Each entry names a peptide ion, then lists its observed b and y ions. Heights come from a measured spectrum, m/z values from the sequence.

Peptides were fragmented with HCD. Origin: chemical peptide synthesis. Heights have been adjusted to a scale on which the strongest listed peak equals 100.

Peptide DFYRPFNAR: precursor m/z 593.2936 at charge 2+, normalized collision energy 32
175.119  15 "y1"
246.156  2 "y2"
263.103  11 "b2"
302.664  3 "y5 2+"
380.714  2 "y6 2+"
426.166  1 "b3"
462.246  4 "y7 2+"
506.238  1 "b8 2+"
507.267  1 "y4"
535.780  100 "y8 2+"
582.267  11 "b4"
604.320  45 "y5"
826.388  3 "b6"
940.431  5 "b7"
1011.468  5 "b8"

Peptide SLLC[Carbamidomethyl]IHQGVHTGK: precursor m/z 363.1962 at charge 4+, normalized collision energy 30
147.113  34 "y1"
201.123  30 "b2"
204.134  31 "y2"
221.624  9 "y4 2+"
305.182  60 "y3"
379.526  13 "y10 3+"
417.221  9 "y11 3+"
432.228  100 "y8 2+"
442.241  29 "y4"
488.770  25 "y9 2+"
541.309  5 "y5"
568.785  70 "y10 2+"
598.331  41 "y6"
625.327  5 "y11 2+"
652.332  3 "b12 2+"
726.389  32 "y7"
863.448  31 "y8"

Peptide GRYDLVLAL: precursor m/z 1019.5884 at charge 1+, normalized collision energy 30
214.130  11 "b2"
377.193  4 "b3"
492.220  100 "b4"
605.304  20 "b5"
704.373  18 "b6"
817.457  22 "b7"
888.494  27 "b8"